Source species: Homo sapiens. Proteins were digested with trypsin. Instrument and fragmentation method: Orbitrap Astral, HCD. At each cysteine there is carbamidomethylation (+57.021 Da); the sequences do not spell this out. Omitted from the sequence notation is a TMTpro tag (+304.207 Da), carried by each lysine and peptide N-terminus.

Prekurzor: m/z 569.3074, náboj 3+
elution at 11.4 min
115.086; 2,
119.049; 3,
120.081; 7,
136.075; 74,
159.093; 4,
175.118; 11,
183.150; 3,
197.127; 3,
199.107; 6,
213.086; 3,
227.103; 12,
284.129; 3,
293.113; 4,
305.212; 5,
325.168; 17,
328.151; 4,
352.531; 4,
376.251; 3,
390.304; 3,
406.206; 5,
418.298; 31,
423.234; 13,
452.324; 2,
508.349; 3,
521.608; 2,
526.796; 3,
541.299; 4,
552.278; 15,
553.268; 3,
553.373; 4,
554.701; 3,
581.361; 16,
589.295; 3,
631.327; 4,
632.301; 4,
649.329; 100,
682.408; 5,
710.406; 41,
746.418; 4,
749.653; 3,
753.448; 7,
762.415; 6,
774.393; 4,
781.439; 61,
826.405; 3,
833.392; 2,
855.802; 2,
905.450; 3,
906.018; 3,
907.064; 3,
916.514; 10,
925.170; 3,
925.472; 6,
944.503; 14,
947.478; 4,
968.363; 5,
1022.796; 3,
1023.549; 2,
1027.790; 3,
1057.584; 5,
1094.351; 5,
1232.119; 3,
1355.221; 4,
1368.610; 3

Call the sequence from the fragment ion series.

Precursor m/z = 569.3074, charge = 3+, neutral mass = 1704.900 Da.

Series: y; read from: C-terminus; start: water plus a proton (19.018):
y1 175.118: +156.100 = R
y3 423.234: +248.116 = a gap (could be F + T, in either order)
y4 552.278: +129.044 = E
y5 649.329: +97.051 = P
y6 762.415: +113.086 = L/I
y7 925.472: +163.057 = Y
Intact peptide (MH+) less the final y ion: 780.44 = an unread stretch

b ladder (N-terminus first), start = proton (1.007):
b1 418.298: +417.291 = L/I with the terminal +304.21
b2 581.361: +163.063 = Y
b3 710.406: +129.045 = E
b4 781.439: +71.033 = A
b5 944.503: +163.064 = Y
b6 1057.584: +113.081 = L/I

These singly charged ions give only part of the sequence: LYEAYLPE<248.116>R. Read L as L or I.

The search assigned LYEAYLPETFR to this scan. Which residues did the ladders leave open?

- TF: calculated 248.116, observed 248.116
Whole peptide: calculated 1704.905 Da, measured 1704.900.

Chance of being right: 0.99
Fragment matches: 120.081 immonium F; 136.075 immonium Y; 175.118 y1; 199.107 internal-PE-CO; 227.103 internal-PE; 293.113 internal-YE; 305.212 cleaved tag; 325.168 y5++; 328.151 internal-PET; 390.304 a1; 406.206 y3-NH3; 418.298 b1; 423.234 y3; 552.278 y4; 553.373 a2; 581.361 b2; 631.327 y5-H2O; 632.301 y5-NH3; 649.329 y5; 682.408 a3; 710.406 b3; 753.448 a4; 762.415 y6; 781.439 b4; 916.514 a5; 925.472 y7; 944.503 b5; 1057.584 b6